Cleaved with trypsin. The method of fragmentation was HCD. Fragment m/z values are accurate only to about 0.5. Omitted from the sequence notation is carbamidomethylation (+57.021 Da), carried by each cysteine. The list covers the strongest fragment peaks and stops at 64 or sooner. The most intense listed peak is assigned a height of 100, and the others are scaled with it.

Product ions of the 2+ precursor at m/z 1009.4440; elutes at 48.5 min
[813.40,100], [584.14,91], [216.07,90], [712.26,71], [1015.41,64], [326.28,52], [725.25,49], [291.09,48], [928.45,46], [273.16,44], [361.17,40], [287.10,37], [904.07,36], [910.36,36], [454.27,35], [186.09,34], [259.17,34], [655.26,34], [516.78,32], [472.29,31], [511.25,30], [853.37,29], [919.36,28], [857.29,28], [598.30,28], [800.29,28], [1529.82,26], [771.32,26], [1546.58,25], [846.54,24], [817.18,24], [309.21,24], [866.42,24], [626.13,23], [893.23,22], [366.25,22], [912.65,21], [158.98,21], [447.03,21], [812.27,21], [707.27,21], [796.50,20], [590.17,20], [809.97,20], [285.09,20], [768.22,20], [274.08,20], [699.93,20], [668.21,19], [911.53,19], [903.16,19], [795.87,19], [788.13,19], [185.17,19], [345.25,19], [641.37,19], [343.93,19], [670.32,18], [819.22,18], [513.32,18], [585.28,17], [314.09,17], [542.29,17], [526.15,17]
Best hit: SAGAGQGSSNSVSDTGAHGVQGS
Assignment confidence: almost certain, 99%
Calculated monoisotopic mass: 2016.8733 Da
Cleavages seen: 12 of 22
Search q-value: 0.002
Assignments: 158.98 b2, 216.07 b3, 287.10 b4, 291.09 y3, 454.27 b6-H2O, 472.29 b6, 511.25 b7-H2O, 584.14 y6, 585.28 y6 iso1, 598.30 b8-H2O, 655.26 y7, 712.26 y8, 800.29 b10-NH3, 813.40 y9, 817.18 b10, 866.42 y19 2+, 910.36 y10-H2O, 911.53 y10-H2O iso1, 928.45 y10, 1015.41 y11, 1546.58 y17